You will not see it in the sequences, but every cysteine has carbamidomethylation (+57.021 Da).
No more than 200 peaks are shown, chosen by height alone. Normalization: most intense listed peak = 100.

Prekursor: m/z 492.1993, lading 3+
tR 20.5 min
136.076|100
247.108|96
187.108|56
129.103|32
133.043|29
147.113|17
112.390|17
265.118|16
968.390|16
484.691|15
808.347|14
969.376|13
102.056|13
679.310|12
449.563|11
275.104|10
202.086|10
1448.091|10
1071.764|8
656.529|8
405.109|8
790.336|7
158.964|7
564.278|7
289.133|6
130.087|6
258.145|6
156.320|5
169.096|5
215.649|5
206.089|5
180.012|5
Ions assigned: {"102.056": "a1", "129.103": "y1-H2O", "130.087": "y1-NH3", "133.043": "imm. C(cam)", "136.076": "imm. Y", "147.113": "y1", "258.145": "y2-H2O", "265.118": "a2", "275.104": "b2-H2O", "289.133": "int. CK", "405.109": "int. CED", "484.691": "y7++", "564.278": "y4", "679.310": "y5", "790.336": "y6-H2O", "808.347": "y6", "968.390": "y7"}
Interpretation: EYDVCEDCKEK, secure
Modifications: only the fixed ones; Chemical formula: C59H91N15O25S2; Precursor mass error: +0.6 ppm; Observed mass: 1473.576 Da; Stretches of unproven order: E1-V4, C8-E10

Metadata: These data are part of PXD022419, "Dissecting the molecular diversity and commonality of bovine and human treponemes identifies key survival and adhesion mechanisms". Sample details: organism: Treponema pedis; material: cell pellet. The peptides result from digestion with trypsin. The instrument in this experiment was Q Exactive.